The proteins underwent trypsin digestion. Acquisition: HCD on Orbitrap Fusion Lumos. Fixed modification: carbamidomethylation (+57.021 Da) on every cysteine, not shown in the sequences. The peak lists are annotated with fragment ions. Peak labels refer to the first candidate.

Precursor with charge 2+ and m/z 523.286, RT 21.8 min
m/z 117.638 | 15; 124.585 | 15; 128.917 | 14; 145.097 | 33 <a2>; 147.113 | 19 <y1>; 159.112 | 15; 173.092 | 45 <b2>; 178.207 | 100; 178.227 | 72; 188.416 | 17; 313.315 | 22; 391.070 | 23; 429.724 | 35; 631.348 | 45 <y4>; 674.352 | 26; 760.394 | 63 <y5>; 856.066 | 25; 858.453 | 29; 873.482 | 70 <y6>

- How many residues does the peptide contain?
  A total of 8 residues.

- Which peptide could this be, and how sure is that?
  TALENQK[+114.0429]K, probability 0.95

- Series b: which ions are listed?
  b2.

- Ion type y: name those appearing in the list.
  y1, y4, y5 and y6.

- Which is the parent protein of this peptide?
  Syntaxin-4 (STX4, Q12846), residues 261 to 268.

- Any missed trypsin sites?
  Missed cleavages: none.